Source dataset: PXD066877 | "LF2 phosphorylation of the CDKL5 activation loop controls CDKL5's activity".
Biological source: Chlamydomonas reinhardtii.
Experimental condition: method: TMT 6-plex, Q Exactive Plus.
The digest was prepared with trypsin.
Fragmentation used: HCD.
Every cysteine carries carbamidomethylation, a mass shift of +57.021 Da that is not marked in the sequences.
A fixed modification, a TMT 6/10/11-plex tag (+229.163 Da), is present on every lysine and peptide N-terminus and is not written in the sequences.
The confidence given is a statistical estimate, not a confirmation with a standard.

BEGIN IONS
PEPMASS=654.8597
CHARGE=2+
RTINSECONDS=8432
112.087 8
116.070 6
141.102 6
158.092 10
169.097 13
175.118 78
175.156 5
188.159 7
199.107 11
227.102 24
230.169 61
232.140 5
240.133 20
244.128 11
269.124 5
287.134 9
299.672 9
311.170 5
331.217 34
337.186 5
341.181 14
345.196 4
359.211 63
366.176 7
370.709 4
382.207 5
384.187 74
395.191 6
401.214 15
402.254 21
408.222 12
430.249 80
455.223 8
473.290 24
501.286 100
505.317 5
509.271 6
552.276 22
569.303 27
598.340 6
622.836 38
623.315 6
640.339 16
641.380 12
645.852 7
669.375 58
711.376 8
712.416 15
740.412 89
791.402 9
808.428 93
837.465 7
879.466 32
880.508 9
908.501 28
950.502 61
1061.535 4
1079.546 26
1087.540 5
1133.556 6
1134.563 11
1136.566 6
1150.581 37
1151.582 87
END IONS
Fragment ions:
- 175.118: y1
- 401.214: y3
- 569.303: y5
- 640.339: y6
- 711.376: y7
- 808.428: y8
- 879.466: y9
- 950.502: y10
- 359.211: b1
- 430.249: b2
- 501.286: b3
- 598.340: b4
- 669.375: b5
- 740.412: b6
- 837.465: b7
- 908.501: b8
- 158.092: y1-NH3
- 287.134: y2-NH3
- 384.187: y3-NH3
- 455.223: y4-NH3
- 552.276: y5-NH3
- 623.315: y6-NH3
- 791.402: y8-NH3
- 331.217: a1
- 402.254: a2
- 473.290: a3
- 641.380: a5
- 712.416: a6
- 880.508: a8
- 645.852: precursor-H2O++
- 141.102: int(AP-CO)
- 169.097: int(AP)
- 199.107: int(PE-CO)
- 227.102: int(PE)
- 240.133: int(AAP)
- 311.170: int(AAPA)
- 337.186: int(PAAP)
- 395.191: int(PAPE)
- 408.222: int(PAAPA)
- 112.087: immonium R-NH3
- 230.169: whole tag
Top hit: EAAPAAPAPER 99%
PTMs: only the fixed ones; Theoretical neutral mass: 1307.7037 Da; Backbone bonds with an ion: 9 of 10; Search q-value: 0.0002; Taxon: Chlamydomonas reinhardtii